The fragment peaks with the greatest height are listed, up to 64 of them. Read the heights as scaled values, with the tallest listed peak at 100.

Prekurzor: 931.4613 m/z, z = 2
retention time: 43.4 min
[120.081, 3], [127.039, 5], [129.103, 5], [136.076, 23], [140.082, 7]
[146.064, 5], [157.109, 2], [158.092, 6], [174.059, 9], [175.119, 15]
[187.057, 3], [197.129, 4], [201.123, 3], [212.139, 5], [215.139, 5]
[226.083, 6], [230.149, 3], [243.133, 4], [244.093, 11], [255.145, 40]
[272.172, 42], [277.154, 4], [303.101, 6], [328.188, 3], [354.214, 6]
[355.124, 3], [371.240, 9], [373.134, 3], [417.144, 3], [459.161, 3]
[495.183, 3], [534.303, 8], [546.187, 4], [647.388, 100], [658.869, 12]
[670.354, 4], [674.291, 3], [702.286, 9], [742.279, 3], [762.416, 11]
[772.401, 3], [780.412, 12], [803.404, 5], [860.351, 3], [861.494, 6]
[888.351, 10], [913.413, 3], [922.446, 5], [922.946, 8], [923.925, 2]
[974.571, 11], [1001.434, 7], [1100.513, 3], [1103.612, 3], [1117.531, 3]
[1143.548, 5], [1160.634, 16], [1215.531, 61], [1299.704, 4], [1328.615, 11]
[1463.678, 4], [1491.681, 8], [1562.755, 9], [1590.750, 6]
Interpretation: [+42.0106]-MENERGELVDLYVPR
Confidence: very high
Mods: acetylation on the N-terminus
Chemical formula: C80H128N22O27S
Calculated mass: 1860.9040 Da
Cleavages seen: 14 of 14
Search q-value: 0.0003
Measured neutral mass: 1860.908 Da
Order taken from the database: none
Ion assignments: immonium Y at 136.076 | a(1) at 146.064 | y(1)-H2O at 157.109 | y(1)-NH3 at 158.092 | b(1) at 174.059 | y(1) at 175.119 | internal VP at 197.129 | internal EL-CO at 215.139 | internal EN-H2O at 226.083 | internal EL at 243.133 | internal EN at 244.093 | y(2)-NH3 at 255.145 | y(2) at 272.172 | internal LY at 277.154 | b(2) at 303.101 | internal LVD at 328.188 | y(3)-NH3 at 354.214 | internal ENE-H2O at 355.124 | y(3) at 371.240 | internal ENE at 373.134 | b(3) at 417.144 | y(4) at 534.303 | b(4) at 546.187 | y(5) at 647.388 | y(11)^2 at 658.869 | a(5) at 674.291 | b(5) at 702.286 | b(6)-NH3 at 742.279 | y(6) at 762.416 | y(13)^2 at 780.412 | a(7) at 860.351 | b(7) at 888.351 | prec-H2O^2 at 922.446 | prec-NH3^2 at 922.946 | y(8) at 974.571 | b(8) at 1001.434 | b(9) at 1100.513 | y(9) at 1103.612 | y(10) at 1160.634 | b(10) at 1215.531 | y(11)-NH3 at 1299.704 | b(11) at 1328.615 | a(12) at 1463.678 | b(12) at 1491.681 | a(13) at 1562.755 | b(13) at 1590.750

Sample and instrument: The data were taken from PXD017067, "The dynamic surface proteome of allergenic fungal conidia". Conditions of this sample: organism: Alternaria alternata; material: resting conidia. The sample was digested using trypsin. The instrument in this experiment was Q Exactive.